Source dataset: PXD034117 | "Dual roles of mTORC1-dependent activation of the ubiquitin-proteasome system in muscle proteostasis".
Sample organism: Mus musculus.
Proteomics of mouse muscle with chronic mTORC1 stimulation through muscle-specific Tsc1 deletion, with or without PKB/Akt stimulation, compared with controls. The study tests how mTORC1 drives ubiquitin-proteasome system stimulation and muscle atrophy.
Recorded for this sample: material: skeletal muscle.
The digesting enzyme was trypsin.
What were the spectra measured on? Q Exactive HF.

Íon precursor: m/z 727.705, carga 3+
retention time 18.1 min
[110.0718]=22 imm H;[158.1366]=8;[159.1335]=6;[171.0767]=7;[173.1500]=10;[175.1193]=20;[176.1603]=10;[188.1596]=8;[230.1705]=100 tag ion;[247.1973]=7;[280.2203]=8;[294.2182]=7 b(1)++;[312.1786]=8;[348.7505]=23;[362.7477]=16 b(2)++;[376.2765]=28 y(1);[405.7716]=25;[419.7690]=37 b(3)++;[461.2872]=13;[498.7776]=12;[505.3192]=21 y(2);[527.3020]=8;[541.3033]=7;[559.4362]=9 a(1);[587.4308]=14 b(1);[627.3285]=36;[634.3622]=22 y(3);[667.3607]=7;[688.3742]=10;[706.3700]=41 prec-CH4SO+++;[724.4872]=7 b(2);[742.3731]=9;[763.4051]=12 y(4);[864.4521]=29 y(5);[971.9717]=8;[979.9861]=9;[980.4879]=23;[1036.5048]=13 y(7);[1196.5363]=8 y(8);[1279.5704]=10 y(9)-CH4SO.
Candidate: (tmt)-K(tmt)HNM(ox)C(cam)GDTEEEK(tmt) [99%]
Formula: C81[13C]12H152N21[15N]3O31S2 | Theoretical neutral mass: 2180.0810 Da | Explained intensity: 58% | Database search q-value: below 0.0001 | Measured neutral mass: 2180.093 Da | Order taken from the database: G6-D7